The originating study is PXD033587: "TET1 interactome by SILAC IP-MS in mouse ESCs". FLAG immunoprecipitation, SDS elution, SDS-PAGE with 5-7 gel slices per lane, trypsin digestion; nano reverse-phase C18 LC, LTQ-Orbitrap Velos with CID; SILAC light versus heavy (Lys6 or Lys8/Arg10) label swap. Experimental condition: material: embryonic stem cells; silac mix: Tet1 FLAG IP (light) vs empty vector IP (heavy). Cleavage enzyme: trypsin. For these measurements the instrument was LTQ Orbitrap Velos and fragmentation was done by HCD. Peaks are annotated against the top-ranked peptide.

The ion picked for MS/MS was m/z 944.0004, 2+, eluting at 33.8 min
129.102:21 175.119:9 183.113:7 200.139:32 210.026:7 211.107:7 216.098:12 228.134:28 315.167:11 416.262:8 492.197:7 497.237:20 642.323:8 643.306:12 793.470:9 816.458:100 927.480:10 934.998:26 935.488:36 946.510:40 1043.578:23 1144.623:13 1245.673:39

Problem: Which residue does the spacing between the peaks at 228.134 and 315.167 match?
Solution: The gap is 87.033, which matches serine (S), residue mass 87.032.

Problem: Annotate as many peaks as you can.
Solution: {"175.119": "y1", "416.262": "y3", "816.458": "y7", "1043.578": "y9", "1144.623": "y10", "1245.673": "y11", "228.134": "b2", "315.167": "b3", "642.323": "b6", "927.480": "y8-NH3", "211.107": "b2-NH3", "497.237": "b5-NH3", "200.139": "a2", "934.998": "p-H2O 2+", "935.488": "p-NH3 2+", "216.098": "SQ internal"}

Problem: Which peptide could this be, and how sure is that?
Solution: QVSQAQTTVQPTTTLQR
Estimated confidence: high

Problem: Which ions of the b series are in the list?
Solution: b2, b3 and b6.